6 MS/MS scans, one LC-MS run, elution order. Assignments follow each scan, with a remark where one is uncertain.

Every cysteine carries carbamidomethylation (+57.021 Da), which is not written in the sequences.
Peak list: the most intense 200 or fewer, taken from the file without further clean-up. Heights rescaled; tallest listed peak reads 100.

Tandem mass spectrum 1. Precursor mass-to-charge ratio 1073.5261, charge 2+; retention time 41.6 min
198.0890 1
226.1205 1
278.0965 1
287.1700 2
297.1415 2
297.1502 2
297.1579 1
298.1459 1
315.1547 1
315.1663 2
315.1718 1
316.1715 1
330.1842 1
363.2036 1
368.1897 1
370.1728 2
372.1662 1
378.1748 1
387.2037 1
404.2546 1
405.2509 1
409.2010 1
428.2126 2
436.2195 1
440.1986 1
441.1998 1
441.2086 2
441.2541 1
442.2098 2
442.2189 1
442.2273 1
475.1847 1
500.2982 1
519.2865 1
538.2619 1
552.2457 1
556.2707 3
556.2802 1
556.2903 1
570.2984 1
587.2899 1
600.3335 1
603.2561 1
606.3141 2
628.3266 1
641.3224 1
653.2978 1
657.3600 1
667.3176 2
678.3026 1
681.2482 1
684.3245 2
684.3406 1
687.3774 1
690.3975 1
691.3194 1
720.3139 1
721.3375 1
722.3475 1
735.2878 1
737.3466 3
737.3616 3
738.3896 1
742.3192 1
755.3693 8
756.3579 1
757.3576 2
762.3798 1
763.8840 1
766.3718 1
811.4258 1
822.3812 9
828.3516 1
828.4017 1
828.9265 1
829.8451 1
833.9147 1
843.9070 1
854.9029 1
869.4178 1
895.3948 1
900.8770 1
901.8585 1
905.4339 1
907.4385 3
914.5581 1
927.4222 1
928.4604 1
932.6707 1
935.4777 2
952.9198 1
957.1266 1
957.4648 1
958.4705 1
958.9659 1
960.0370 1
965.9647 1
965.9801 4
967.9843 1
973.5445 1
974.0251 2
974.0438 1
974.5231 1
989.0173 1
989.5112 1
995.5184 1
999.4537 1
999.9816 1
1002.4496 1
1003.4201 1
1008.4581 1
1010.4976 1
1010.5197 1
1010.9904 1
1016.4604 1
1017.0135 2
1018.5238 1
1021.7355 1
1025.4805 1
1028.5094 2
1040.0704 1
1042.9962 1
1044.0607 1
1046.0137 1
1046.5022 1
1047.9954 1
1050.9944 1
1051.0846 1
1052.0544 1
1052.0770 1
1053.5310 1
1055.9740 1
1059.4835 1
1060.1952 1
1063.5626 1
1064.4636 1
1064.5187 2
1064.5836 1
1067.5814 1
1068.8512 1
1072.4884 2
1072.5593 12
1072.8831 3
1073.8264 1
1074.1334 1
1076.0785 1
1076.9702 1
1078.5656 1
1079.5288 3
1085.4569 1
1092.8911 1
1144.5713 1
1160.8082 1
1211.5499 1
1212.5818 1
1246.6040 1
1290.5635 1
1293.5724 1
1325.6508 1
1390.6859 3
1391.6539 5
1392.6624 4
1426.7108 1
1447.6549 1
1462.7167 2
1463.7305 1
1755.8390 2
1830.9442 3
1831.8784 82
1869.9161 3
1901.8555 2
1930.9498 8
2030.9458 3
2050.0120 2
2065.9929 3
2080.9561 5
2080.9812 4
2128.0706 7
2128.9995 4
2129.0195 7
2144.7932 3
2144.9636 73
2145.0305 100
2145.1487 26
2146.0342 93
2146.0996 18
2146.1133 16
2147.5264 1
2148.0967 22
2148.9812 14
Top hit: NTVPGSQAPDLMITDSN[Deamidated]GSIK
Confidence: likely, 65%
Close rivals: n/a
Interpreted peaks: 198.0890 -> b2-H2O, 287.1700 -> a3, 297.1579 -> b3-H2O, 315.1663 -> b3, 316.1715 -> b3 13C, 370.1728 -> internal PGSQ, 404.2546 -> y4, 441.2086 -> internal PGSQA, 519.2865 -> y5, 538.2619 -> b6-H2O, 556.2707 -> b6, 570.2984 -> internal PDLMI, 606.3141 -> y6, 667.3176 -> b7-NH3, 684.3245 -> b7, 721.3375 -> y7, 722.3475 -> y7 13C, 737.3616 -> b8-H2O, 755.3693 -> b8, 822.3812 -> y8, 907.4385 -> y18-H2O++, 935.4777 -> y9, 957.4648 -> y19-NH3++, 965.9801 -> y19++, 1064.5187 -> parent-H2O++, 1211.5499 -> b12, 1391.6539 -> y13, 1392.6624 -> y13 13C, 1462.7167 -> y14, 1463.7305 -> y14 13C, 1831.8784 -> y18, 1930.9498 -> y19, 2146.0342 -> parent

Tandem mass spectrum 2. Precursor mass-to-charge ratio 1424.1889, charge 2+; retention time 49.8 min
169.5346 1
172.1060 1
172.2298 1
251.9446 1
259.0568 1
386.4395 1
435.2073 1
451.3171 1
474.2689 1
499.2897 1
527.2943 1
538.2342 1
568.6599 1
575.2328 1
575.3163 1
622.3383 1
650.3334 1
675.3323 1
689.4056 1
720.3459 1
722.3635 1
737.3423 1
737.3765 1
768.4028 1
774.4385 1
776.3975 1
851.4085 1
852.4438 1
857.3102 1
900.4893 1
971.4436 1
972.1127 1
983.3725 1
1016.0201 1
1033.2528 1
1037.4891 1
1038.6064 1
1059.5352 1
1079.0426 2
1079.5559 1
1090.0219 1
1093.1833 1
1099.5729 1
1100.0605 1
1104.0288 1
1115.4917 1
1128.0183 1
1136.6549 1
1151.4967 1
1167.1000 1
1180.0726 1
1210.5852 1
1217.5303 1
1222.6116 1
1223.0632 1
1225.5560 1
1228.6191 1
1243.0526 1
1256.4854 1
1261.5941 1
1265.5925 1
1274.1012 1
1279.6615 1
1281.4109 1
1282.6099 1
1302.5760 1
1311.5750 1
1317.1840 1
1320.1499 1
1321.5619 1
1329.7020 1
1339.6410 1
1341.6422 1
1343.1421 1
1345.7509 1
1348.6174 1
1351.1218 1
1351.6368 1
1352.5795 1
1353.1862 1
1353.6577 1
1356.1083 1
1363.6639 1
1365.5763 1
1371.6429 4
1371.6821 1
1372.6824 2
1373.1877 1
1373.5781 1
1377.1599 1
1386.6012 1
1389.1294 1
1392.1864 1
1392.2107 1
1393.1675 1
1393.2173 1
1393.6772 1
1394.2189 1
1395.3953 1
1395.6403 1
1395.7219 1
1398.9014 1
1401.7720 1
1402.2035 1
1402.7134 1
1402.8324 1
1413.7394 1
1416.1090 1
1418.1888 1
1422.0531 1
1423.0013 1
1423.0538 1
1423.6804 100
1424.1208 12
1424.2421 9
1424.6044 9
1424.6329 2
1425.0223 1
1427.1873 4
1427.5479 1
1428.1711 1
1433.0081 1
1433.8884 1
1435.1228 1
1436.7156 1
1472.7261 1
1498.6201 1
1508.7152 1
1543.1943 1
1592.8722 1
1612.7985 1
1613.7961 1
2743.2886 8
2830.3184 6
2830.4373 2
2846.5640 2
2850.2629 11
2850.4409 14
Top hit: GHLDNISNN[Deamidated]M[Oxidation]LIGAVNAFNMETNNVK
Confidence: long shot, 20%
Close rivals: GHLDNISNNM[Oxidation]LIGAVNAFNMETNNVK as its M+1 isotope [long shot, 15%]; GHLDN[Deamidated]ISNNM[Oxidation]LIGAVNAFNMETNNVK [long shot, 5%]
Either deamidation, or the instrument picked a heavier isotope.
Interpreted peaks (best match): 474.2689 -> y4, 575.3163 -> y5, 650.3334 -> b6, 720.3459 -> b7-NH3, 851.4085 -> b8, 1128.0183 -> b21-H2O++, 1261.5941 -> y23-H2O++, 1339.6410 -> b12, 1351.1218 -> b25++, 1363.6639 -> y25-CH4SO++, 1392.1864 -> parent-CH4SO++, 1395.6403 -> y25++, 1508.7152 -> y14

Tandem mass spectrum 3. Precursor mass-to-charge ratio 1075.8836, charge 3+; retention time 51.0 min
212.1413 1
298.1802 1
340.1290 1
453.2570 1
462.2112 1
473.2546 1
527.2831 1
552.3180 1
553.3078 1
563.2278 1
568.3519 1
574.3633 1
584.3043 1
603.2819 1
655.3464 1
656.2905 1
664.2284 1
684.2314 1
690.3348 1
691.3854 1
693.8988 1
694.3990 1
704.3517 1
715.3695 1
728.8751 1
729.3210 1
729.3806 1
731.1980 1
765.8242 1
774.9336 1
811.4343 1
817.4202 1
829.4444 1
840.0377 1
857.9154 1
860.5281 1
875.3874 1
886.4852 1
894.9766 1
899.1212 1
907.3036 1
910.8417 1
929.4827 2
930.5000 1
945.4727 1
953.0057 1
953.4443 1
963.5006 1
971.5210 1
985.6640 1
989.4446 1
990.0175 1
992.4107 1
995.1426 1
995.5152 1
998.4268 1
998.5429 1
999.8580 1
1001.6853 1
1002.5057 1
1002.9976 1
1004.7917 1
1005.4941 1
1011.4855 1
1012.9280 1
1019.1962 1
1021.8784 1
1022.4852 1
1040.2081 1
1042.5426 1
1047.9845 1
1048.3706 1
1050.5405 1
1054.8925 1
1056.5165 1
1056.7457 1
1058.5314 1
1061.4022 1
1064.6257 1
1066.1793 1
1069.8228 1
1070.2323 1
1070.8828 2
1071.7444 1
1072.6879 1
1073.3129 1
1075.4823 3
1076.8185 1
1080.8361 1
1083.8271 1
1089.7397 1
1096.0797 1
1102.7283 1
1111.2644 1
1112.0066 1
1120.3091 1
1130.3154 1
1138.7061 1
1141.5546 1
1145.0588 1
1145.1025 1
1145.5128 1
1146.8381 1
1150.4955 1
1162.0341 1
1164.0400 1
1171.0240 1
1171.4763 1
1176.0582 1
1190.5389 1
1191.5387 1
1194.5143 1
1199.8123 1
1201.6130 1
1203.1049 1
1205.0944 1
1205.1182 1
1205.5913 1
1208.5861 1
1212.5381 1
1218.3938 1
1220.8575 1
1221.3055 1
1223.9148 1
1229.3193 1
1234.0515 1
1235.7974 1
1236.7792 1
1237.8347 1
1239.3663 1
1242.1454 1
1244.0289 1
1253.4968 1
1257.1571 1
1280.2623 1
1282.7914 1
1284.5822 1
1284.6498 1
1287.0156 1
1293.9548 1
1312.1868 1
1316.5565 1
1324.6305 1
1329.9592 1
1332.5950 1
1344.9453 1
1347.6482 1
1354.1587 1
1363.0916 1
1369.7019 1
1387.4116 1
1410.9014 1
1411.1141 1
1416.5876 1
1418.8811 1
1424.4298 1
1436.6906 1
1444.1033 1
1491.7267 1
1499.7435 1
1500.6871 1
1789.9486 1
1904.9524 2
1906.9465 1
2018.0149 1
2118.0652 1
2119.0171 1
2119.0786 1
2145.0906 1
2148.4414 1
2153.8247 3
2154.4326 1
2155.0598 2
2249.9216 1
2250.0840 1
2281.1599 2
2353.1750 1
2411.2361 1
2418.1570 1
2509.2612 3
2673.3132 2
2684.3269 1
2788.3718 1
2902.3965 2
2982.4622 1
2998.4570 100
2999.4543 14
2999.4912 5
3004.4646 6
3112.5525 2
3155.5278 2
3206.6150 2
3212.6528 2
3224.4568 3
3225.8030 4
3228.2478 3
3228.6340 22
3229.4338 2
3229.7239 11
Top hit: LIPNNYTGAYTLN[Deamidated]GGGACPSLTQPIKFEVK as its M+1 isotope
Confidence: toss-up, 55%
Close rivals: n/a
Interpreted peaks: 527.2831 -> internal PSLTQ, 552.3180 -> b5, 693.8988 -> y12++, 694.3990 -> y12++ 13C, 715.3695 -> b6, 829.4444 -> y15-NH3++, 860.5281 -> y7, 894.9766 -> y17++, 1050.5405 -> y20-H2O++, 1205.1182 -> y23++, 1208.5861 -> b11, 1436.6906 -> b13, 1499.7435 -> y28++, 2118.0652 -> y20, 2119.0171 -> b21-NH3, 2119.0786 -> y20 13C, 2281.1599 -> y21, 2673.3132 -> y25, 2998.4570 -> y28, 2999.4543 -> y28 13C

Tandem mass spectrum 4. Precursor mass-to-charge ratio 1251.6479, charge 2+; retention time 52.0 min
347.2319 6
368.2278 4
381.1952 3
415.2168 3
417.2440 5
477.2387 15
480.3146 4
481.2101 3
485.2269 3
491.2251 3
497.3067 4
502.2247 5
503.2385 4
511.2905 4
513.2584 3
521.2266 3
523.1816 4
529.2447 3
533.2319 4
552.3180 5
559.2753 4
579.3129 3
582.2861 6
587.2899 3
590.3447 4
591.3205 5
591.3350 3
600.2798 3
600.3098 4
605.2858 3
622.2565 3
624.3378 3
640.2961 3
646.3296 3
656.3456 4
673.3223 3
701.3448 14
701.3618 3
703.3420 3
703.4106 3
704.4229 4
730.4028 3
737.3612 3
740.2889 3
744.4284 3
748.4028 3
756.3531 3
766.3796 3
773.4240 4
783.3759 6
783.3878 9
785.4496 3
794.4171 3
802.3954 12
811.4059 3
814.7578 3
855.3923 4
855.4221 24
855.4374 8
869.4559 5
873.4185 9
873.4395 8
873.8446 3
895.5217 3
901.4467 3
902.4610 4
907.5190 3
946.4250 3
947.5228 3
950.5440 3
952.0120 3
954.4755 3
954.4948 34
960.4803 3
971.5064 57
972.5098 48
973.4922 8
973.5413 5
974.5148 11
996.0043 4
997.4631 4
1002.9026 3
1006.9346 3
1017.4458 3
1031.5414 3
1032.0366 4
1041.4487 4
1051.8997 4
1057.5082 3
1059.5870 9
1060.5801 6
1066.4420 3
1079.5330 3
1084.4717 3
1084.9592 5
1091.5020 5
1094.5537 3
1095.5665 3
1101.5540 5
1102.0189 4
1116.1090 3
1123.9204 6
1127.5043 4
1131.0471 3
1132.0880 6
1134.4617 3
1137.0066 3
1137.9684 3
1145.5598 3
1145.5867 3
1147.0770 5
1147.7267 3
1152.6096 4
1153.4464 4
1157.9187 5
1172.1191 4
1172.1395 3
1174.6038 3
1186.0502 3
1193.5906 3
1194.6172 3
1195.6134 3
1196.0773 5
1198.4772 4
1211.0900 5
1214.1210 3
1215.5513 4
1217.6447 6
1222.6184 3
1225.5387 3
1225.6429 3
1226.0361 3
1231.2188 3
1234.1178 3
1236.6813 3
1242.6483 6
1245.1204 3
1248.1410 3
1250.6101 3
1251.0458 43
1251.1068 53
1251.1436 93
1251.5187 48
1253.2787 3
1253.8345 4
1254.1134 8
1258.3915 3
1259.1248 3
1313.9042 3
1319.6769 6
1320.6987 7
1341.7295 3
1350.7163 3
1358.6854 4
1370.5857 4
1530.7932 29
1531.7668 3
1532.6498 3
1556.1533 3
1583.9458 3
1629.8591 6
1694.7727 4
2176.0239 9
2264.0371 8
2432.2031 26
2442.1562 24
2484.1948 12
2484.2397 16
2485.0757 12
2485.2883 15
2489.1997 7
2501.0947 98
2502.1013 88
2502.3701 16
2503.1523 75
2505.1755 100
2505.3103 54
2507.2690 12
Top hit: AVAAQ[Deamidated]SATTAVPNPYGGLEILSNTR
Confidence: likely, 75%
Close rivals: n/a
Interpreted peaks: 477.2387 -> y4, 582.2861 -> b7-H2O, 600.3098 -> b7, 701.3448 -> b8, 703.4106 -> y6, 802.3954 -> b9, 855.4221 -> b10-H2O, 873.4395 -> b10, 952.0120 -> y18++, 954.4948 -> b11-H2O, 1059.5870 -> y10, 1095.5665 -> y21++, 1242.6483 -> parent-H2O++, 1319.6769 -> y12, 1530.7932 -> y14, 1629.8591 -> y15

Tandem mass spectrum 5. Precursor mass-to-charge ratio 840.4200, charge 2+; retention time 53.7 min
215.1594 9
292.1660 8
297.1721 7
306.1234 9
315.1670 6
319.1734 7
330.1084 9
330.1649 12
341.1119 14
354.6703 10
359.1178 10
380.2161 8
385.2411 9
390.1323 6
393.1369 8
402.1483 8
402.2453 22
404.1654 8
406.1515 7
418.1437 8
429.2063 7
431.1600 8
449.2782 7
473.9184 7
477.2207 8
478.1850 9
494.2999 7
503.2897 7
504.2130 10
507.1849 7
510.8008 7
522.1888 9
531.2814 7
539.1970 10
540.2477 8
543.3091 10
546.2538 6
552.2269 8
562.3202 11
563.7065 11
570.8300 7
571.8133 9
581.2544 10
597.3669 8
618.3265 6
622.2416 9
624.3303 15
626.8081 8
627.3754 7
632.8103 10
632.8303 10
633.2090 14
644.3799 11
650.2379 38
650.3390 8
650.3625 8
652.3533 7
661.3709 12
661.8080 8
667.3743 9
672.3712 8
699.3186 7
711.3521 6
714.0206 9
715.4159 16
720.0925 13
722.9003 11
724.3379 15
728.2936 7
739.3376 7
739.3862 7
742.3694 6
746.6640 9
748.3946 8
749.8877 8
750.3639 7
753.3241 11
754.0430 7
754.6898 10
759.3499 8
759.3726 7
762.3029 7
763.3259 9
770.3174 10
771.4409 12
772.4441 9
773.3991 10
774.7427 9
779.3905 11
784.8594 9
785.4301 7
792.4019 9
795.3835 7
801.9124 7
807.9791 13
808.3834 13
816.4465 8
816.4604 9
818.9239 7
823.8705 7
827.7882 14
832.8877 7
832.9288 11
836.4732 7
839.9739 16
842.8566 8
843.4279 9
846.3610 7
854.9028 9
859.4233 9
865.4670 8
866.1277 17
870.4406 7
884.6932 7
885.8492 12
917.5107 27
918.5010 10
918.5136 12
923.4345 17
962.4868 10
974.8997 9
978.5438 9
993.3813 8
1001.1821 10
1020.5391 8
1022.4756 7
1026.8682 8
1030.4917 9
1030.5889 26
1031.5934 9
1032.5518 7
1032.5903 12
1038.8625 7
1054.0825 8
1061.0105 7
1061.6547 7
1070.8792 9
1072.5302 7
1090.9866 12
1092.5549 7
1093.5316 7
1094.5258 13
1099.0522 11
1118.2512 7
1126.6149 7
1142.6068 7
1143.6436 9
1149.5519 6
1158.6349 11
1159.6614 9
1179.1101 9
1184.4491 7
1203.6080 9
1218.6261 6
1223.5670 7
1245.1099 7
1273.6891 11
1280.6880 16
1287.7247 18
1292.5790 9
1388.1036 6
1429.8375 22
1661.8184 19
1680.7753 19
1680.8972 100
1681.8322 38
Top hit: N[Deamidated]GGEYQLTTALENLR
Confidence: near certain, 98%
Close rivals: n/a
Interpreted peaks: 341.1119 -> b4-H2O, 359.1178 -> b4, 402.2453 -> y3, 522.1888 -> b5, 531.2814 -> y4, 570.8300 -> y10-H2O++, 633.2090 -> b6-NH3, 644.3799 -> y5, 650.2379 -> b6, 652.3533 -> y11-H2O++, 661.3709 -> y11++, 715.4159 -> y6, 763.3259 -> b7, 816.4604 -> y7, 846.3610 -> b8-H2O, 917.5107 -> y8, 918.5136 -> y8 13C, 1030.5889 -> y9, 1031.5934 -> y9 13C, 1149.5519 -> b11, 1158.6349 -> y10

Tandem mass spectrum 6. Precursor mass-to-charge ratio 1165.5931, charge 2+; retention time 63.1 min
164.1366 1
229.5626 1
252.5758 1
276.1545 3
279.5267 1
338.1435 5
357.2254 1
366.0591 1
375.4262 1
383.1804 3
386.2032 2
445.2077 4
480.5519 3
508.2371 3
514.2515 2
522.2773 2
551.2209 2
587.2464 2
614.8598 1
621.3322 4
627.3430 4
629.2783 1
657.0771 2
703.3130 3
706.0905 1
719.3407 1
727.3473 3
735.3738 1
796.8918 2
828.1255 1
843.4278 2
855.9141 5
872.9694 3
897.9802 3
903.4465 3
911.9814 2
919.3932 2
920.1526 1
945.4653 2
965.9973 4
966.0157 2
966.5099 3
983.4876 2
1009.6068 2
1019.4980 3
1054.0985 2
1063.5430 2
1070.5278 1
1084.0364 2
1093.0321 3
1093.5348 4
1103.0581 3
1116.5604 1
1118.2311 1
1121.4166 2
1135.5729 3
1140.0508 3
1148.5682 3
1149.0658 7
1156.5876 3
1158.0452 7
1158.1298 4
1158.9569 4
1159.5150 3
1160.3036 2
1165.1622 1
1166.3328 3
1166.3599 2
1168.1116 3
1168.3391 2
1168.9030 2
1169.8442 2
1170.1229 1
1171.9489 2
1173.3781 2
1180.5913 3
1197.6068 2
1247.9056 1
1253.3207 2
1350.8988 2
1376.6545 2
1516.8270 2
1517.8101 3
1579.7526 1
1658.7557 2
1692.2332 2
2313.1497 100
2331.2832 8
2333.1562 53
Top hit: not identified

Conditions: Sampled organism(s): Chryseobacterium nematophagum. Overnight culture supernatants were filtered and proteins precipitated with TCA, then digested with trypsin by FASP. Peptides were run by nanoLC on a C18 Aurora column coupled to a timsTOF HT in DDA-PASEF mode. Recorded for this sample: material: culture supernatant (secreted proteins); time: overnight culture; extract: TCA precipitation. Proteolysis: trypsin. Measured on timsTOF HT.